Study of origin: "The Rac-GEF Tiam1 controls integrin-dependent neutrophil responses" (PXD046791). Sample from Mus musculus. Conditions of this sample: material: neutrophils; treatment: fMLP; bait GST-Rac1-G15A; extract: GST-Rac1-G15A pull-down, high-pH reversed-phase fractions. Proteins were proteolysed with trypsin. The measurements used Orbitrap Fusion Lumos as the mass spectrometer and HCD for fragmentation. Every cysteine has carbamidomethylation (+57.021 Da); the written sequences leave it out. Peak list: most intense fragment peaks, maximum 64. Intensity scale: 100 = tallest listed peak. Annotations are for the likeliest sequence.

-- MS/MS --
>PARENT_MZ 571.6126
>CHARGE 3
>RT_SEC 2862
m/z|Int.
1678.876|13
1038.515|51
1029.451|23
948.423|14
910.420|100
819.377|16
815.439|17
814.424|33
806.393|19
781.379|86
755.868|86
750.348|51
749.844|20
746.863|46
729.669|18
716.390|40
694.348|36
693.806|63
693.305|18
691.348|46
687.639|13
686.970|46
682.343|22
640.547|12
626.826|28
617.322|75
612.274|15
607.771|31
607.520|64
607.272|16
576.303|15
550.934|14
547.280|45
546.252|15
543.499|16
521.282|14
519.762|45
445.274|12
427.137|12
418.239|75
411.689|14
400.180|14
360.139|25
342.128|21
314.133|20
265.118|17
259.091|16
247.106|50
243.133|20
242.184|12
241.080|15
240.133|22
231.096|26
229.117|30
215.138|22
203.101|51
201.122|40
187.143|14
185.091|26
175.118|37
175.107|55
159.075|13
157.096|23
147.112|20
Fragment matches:
y1: 175.118
y4: 418.239
y5: 547.280
y6: 694.348
y7: 781.379
y8: 910.420
y9: 1038.515
y9 2+: 519.762
y10 2+: 576.303
y11 2+: 626.826
y12 2+: 691.348
y13 2+: 755.868
y14 2+: 806.393
b2: 203.101
y12-H2O 2+: 682.343
y13-H2O 2+: 746.863
b2-H2O: 185.091
b3-H2O: 314.133
a2: 175.107
internal TL-CO: 187.143
internal TL: 215.138
internal TE: 231.096
internal EE-H2O: 241.080
internal LK: 242.184
internal EE: 259.091
internal TEE-H2O: 342.128
internal TEE: 360.139
Peptide matches:
#1 TTEETLKESFEGSVR (prob. 99%)
PTMs: none
Precursor mass error: -6.1 ppm
Explained intensity: 52%
Bond coverage: 12 of 14
Protein match: Nucleolin (Ncl, P09405)
Protein positions: 580-594
Residues whose order the peaks leave open: G12-V14